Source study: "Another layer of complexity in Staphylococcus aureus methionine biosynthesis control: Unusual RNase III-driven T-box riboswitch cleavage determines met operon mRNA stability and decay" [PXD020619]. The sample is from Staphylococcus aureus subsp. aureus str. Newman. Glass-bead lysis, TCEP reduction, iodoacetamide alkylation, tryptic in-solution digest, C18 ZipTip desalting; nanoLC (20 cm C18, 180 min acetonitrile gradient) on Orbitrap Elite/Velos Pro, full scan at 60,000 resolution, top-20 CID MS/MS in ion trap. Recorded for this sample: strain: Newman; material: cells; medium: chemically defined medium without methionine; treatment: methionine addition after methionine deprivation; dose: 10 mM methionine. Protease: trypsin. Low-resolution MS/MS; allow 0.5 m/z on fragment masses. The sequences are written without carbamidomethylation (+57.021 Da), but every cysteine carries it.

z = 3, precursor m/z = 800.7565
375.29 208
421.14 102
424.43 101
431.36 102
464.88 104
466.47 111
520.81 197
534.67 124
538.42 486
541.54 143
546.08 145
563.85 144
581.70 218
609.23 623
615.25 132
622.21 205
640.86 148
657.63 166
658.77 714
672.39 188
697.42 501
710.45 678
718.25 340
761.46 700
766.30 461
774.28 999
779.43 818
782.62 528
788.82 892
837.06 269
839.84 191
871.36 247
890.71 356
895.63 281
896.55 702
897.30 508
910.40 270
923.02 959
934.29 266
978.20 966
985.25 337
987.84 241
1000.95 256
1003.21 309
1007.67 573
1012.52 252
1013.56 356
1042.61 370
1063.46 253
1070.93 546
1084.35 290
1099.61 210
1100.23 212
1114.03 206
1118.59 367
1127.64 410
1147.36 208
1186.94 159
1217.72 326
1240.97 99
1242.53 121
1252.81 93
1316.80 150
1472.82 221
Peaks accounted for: y3 +DIK = 375.29; y4 +Y = 538.42; y6 +TA = 710.45; y8 +LS = 910.40; y13++ = 697.42; b4 = 431.36; b10 = 1007.67; b12 +PI = 1217.72; b13 +V = 1316.80; b13++ = 658.77; b18++ = 896.55; b20++ +AY = 1013.56; b21++ +D = 1070.93; b22++ +I = 1127.64; b15-H2O = 1472.82; b17-H2O++ = 837.06; b19-H2O++ = 923.02; b22-H2O++ = 1118.59; y5 or b12++ = 609.23
Leading candidate: LVFAGSTTTEPIVSSLSTAYDIK
How sure: fairly confident
Mods: none
Monoisotopic mass: 2399.2472 Da
Mass error: +0.2 ppm
Bond coverage: 11 of 22
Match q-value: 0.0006
Protein's organism: Staphylococcus aureus
Residues whose order the peaks leave open: L1-A4, G5-E10, P11-I12, L16-S17